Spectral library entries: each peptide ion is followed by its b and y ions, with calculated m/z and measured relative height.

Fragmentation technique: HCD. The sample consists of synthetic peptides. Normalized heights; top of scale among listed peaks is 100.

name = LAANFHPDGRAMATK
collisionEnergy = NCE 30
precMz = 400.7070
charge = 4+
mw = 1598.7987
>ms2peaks
- ion 147.113: 31 y1
- ion 185.128: 20 b2
- ion 248.160: 11 y2
- ion 316.164: 2 y9 3+
- ion 319.198: 4 y3
- ion 361.850: 7 y10 3+
- ion 367.703: 77 y7 2+
- ion 376.198: 6 b7 2+
- ion 410.873: 2 y11 3+
- ion 448.887: 9 y12 3+
- ion 450.238: 2 y4
- ion 472.566: 19 y13 3+
- ion 473.742: 100 y9 2+
- ion 496.246: 15 y14 3+
- ion 517.277: 1 b5
- ion 521.275: 2 y5
- ion 542.272: 41 y10 2+
- ion 615.806: 13 y11 2+
- ion 672.828: 19 y12 2+
- ion 708.346: 7 y13 2+
- ion 734.398: 15 y7
- ion 849.425: 9 y8
- ion 946.477: 60 y9
- ion 1083.536: 1 y10

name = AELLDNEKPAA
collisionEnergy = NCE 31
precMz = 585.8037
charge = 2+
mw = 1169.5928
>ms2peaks
- ion 161.092: 2 y2
- ion 201.087: 100 b2
- ion 258.145: 36 y3
- ion 314.171: 49 b3
- ion 386.240: 17 y4
- ion 427.255: 3 b4
- ion 429.222: 2 y8 2+
- ion 485.764: 4 y9 2+
- ion 515.282: 6 y5
- ion 542.282: 2 b5
- ion 629.325: 17 y6
- ion 656.325: 1 b6
- ion 744.352: 58 y7
- ion 785.368: 3 b7
- ion 857.436: 37 y8
- ion 970.520: 19 y9

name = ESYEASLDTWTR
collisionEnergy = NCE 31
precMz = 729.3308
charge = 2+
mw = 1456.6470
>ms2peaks
- ion 175.119: 16 y1
- ion 217.082: 13 b2
- ion 276.167: 11 y2
- ion 380.145: 11 b3
- ion 462.246: 9 y3
- ion 509.188: 4 b4
- ion 563.294: 36 y4
- ion 621.293: 3 y10 2+
- ion 678.321: 41 y5
- ion 791.405: 33 y6
- ion 878.437: 100 y7
- ion 949.474: 100 y8
- ion 1078.516: 41 y9
- ion 1241.580: 13 y10

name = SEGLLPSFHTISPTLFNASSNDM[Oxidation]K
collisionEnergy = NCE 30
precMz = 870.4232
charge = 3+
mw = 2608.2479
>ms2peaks
- ion 147.113: 2 y1
- ion 217.082: 43 b2
- ion 262.113: 6 y4 2+
- ion 274.103: 100 b3
- ion 294.148: 31 y2
- ion 387.187: 50 b4
- ion 409.175: 6 y3
- ion 484.745: 1 b9 2+
- ion 500.271: 21 b5
- ion 515.219: 1 y9 2+
- ion 523.218: 7 y4
- ion 610.250: 20 y5
- ion 670.811: 7 y12 2+
- ion 684.356: 5 b7
- ion 697.282: 34 y6
- ion 714.327: 2 y13 2+
- ion 734.378: 6 b14 2+
- ion 768.319: 28 y7
- ion 882.362: 37 y8
- ion 889.923: 4 y16 2+
- ion 963.457: 4 y17 2+
- ion 968.484: 13 b9
- ion 1006.973: 2 y18 2+
- ion 1029.431: 33 y9
- ion 1055.499: 34 y19 2+
- ion 1069.531: 6 b10
- ion 1112.041: 10 y20 2+
- ion 1142.515: 7 y10
- ion 1182.615: 8 b11
- ion 1197.094: 7 y22 2+
- ion 1243.562: 4 y11
- ion 1269.647: 11 b12
- ion 1340.615: 14 y12
- ion 1427.647: 14 y13
- ion 1467.748: 3 b14
- ion 1540.731: 4 y14
- ion 1580.832: 2 b15
- ion 1641.779: 2 y15

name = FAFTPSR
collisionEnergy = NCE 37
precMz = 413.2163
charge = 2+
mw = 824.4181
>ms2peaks
- ion 175.119: 57 y1
- ion 219.113: 44 b2
- ion 262.151: 8 y2
- ion 359.204: 85 y3
- ion 460.251: 48 y4
- ion 607.320: 100 y5
- ion 678.357: 50 y6

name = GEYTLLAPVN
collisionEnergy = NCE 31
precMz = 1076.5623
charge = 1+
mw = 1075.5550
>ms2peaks
- ion 133.061: 5 y1
- ion 187.071: 5 b2
- ion 232.129: 11 y2
- ion 329.182: 100 y3
- ion 350.135: 19 b3
- ion 400.219: 54 y4
- ion 451.182: 21 b4
- ion 564.266: 15 b5
- ion 677.350: 12 b6
- ion 748.388: 12 b7

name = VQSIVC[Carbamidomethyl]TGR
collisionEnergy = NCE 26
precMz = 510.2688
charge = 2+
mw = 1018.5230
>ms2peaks
- ion 228.134: 34 b2
- ion 315.166: 7 b3
- ion 333.188: 2 y3
- ion 428.250: 2 b4
- ion 460.735: 4 y8 2+
- ion 493.219: 12 y4
- ion 592.287: 23 y5
- ion 705.371: 13 y6
- ion 792.403: 100 y7
- ion 920.462: 2 y8

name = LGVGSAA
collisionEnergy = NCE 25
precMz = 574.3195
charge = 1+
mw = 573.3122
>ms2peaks
- ion 161.092: 6 y2
- ion 171.113: 1 b2
- ion 248.124: 6 y3
- ion 270.181: 8 b3
- ion 305.146: 42 y4
- ion 327.203: 25 b4
- ion 404.214: 38 y5
- ion 414.235: 52 b5
- ion 461.235: 13 y6
- ion 485.272: 100 b6